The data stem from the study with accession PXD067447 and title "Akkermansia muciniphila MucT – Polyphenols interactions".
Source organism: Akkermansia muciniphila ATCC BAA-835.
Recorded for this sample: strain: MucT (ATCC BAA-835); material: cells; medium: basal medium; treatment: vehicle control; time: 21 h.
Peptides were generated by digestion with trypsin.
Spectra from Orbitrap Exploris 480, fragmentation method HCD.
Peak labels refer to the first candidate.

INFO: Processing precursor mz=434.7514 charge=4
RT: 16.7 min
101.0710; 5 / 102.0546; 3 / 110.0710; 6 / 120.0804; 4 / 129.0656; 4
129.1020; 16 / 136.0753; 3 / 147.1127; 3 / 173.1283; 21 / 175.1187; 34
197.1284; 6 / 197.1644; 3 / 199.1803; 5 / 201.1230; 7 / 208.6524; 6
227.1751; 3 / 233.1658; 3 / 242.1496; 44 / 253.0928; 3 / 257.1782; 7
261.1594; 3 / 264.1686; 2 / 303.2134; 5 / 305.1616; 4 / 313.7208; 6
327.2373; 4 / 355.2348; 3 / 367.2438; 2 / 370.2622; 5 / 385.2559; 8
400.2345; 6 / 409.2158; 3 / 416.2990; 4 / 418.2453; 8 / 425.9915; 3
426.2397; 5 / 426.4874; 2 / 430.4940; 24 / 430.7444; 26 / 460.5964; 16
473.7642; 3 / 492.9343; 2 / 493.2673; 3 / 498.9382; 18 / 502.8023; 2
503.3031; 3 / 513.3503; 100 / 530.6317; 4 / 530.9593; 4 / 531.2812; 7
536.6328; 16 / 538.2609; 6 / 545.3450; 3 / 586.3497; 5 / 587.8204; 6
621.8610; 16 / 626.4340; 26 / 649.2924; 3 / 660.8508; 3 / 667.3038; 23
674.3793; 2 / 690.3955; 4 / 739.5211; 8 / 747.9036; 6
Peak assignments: y1 +R at 175.1187, y2 +K at 303.2134, y3 +L at 416.2990, y3 2+ at 208.6524, y4 +E at 545.3450, y5 +E at 674.3793, y10 2+ at 621.8610, y11 2+ +H at 690.3955, y11 3+ at 460.5964, y12 2+ +D at 747.9036, y12 3+ at 498.9382, y13 3+ +I at 536.6328, b11 2+ at 660.8508, y4-H2O 2+ at 264.1686, parent-NH3 4+ at 430.4940, imm E at 102.0546, imm H at 110.0710, parent-NH3 4+ isotope at 430.7444
Assignment: KIDHAERVIEELKR [confident, 99%]
Calculated mass: 1734.9741 Da; Share of listed intensity explained: 33%; Bonds covered: 9 of 13; Species: Akkermansia muciniphila; Precursor neutral mass: 1734.976 Da; Order taken from the database: A5-I9
Probably mixed in: GALLPLRK (2+, m/z 434.29): b2 at 129.0656, y1 at 147.1127, b3 at 242.1496, b4 at 355.2348, y4 at 513.3503, y5 at 626.4340, y6 at 739.5211